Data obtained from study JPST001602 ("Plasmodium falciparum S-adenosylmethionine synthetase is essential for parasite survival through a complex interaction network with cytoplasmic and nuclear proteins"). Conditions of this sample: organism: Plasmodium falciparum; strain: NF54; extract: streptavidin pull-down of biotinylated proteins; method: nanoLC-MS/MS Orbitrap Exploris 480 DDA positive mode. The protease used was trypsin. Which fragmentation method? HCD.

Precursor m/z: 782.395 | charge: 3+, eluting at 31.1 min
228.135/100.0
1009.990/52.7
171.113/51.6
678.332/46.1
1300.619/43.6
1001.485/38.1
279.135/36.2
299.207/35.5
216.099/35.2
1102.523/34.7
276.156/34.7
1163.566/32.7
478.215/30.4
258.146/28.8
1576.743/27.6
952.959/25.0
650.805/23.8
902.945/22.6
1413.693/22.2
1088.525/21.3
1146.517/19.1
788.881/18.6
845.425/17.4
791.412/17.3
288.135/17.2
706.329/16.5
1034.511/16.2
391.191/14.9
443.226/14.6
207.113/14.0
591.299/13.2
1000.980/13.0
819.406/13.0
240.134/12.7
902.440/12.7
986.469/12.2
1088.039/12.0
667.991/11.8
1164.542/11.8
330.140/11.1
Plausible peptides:
1. GLGVNTNIYLHENEISLSDEK 0.99
Explained intensity: 76%
Precursor neutral mass: 2344.163 Da
Residues the ladder does not order: G1-L2, N13-E14, S18-D19, E20-K21
Labelled peaks: 171.113 -> b2+; 216.099 -> int NT; 228.135 -> b3+; 258.146 -> y2-H2O+; 276.156 -> y2+; 330.140 -> int NTN; 443.226 -> int NTNI; 478.215 -> y4+; 591.299 -> y5+; 650.805 -> y11++; 678.332 -> y6+; 788.881 -> y13++; 791.412 -> y7+; 845.425 -> y14++; 902.440 -> y15++; 902.945 -> y15++ isotope; 952.959 -> y16++; 1000.980 -> y17-H2O++; 1001.485 -> y17-NH3++; 1009.990 -> y17++; 1034.511 -> y9+; 1088.039 -> y19++; 1146.517 -> y10-NH3+; 1163.566 -> y10+; 1300.619 -> y11+; 1413.693 -> y12+; 1576.743 -> y13+